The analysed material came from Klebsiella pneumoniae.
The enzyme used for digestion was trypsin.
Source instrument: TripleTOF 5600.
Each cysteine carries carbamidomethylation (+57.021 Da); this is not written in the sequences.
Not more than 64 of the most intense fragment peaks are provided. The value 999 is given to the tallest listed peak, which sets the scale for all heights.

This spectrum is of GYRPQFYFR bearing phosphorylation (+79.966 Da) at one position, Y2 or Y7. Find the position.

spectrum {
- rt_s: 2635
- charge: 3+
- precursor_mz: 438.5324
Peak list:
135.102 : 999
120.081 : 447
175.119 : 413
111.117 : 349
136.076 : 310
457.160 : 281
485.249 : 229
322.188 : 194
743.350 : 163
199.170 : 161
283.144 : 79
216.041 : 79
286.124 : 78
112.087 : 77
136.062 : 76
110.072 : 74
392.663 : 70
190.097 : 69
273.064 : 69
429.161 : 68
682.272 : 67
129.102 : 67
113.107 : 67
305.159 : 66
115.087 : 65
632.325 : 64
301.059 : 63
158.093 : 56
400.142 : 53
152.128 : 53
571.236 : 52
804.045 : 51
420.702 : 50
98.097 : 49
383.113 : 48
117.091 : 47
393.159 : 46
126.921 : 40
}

The peptide is GY[+79.9663]RPQFYFR, with the modification on Y2. On the basis of b3 at 457.160, y3 at 485.249 and b5 at 682.272, the site that fits is Y2, not Y7.

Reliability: 0.99
Peak assignments:
| m/z | ion |
|---|---|
| 112.087 | imm R-NH3 |
| 120.081 | imm F |
| 136.076 | imm Y |
| 158.093 | y1-NH3 |
| 175.119 | y1 |
| 216.041 | imm Y(ph) |
| 273.064 | a2 |
| 301.059 | b2 |
| 305.159 | y2-NH3 |
| 322.188 | y2 |
| 420.702 | y6-NH3(2+) |
| 429.161 | a3 |
| 457.160 | b3 |
| 485.249 | y3 |
| 632.325 | y4 |
| 682.272 | b5 |
| 743.350 | y5-NH3 |